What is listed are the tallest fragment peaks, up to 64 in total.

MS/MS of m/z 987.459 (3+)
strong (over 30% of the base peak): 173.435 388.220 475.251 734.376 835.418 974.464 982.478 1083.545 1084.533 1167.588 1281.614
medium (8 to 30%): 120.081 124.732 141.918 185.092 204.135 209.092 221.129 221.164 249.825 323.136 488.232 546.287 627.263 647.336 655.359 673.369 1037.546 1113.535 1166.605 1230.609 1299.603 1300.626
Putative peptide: EPVPLHPGDLEDPSSC[Carbamidomethyl]FTFTSTASPSGK [high]
Mods: carbamidomethylation on C16
Chemical formula: C129H194N32O46S
Matched intensity: 70%
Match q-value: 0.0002
Source protein: Coiled-coil domain-containing protein 158 (Ccdc158, Q8CDI6)
Protein positions: 974-1001
Precursor neutral mass: 2959.355 Da
Order not fixed by the main ion series: E1-H6, P7-D12, P13-C16, P25-S26, G27-K28
Peak assignments: 120.081 F immonium | 185.092 internal-PS | 204.135 y2 | 209.092 b2-H2O | 388.220 y4 | 475.251 y5 | 546.287 y6 | 627.263 internal-PGDLED | 647.336 y7 | 655.359 b6-H2O | 673.369 b6 | 734.376 y8 | 835.418 y9 | 982.478 y10 | 1037.546 b10-H2O | 1083.545 y11 | 1166.605 b11-H2O | 1230.609 y12 | 1281.614 b12-H2O | 1299.603 b12

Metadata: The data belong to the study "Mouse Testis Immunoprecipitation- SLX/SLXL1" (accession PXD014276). The sample material stems from Mus musculus. Protease: trypsin. MS/MS fragmentation: HCD.